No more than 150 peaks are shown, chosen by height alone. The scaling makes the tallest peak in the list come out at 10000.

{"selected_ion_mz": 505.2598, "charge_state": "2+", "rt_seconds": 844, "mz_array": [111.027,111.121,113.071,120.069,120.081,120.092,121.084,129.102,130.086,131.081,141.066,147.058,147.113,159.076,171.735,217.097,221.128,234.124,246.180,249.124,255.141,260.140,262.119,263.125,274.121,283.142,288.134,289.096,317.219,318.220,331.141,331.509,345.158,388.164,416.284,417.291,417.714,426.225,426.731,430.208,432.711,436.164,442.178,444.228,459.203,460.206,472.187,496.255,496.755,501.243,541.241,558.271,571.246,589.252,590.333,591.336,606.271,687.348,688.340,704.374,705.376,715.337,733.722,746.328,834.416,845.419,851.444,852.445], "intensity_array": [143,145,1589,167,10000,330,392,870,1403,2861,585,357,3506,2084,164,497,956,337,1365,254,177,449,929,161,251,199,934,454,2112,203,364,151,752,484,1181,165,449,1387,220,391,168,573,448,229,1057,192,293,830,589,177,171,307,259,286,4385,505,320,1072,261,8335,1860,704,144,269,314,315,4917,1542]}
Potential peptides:
1. GTFNC(pam)VAVK - 0.90
PTMs: propionamide on C5
Formula: C44H72N12O13S
Monoisotopic mass: 1008.5063 Da
Bonds covered: 7 of 8
Protein: Chaperonin GroEL (groL, A0A4P9CBZ7)
Order not fixed by the main ion series: G1-T2
Assignments: Imm-F (120.081) | Imm-F isotope (121.084) | y1-18 (129.102) | y1-17 (130.086) | a2 (131.081) | b2-18 (141.066) | y1 (147.113) | b2 (159.076) | int. TF-28 (221.128) | int. FN-28 (234.124) | y2 (246.180) | int. TF (249.124) | int. FN (262.119) | int. FN isotope (263.125) | int. C(pam)V (274.121) | b3-18 (288.134) | int. NC(pam) (289.096) | y3 (317.219) | y3 isotope (318.220) | int. C(pam)VA (345.158) | int. NC(pam)V (388.164) | y4 (416.284) | y4 isotope (417.291) | y7-17^2+ (417.714) | y7^2+ (426.225) | y7^2+ isotope (426.731) | int. FNC(pam) (436.164) | int. C(pam)VAV (444.228) | int. NC(pam)VA (459.203) | int. NC(pam)VA isotope (460.206) | p-18^2+ (496.255) | p-18^2+ isotope (496.755) | y5 (590.333) | y5 isotope (591.336) | y6-17 (687.348) | y6 (704.374) | y6 isotope (705.376) | b7-18 (746.328) | y7-17 (834.416) | y7 (851.444) | y7 isotope (852.445)

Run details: Taxon: Eubacterium maltosivorans. The sample: material: cells; medium: basal medium with 2.5 g/L peptone and 2.5 g/L yeast extract; treatment: carnitine; dose: 20 mM; time: late exponential phase. Digest: trypsin. Spectra were acquired by HCD fragmentation; the instrument was Orbitrap Exploris 480.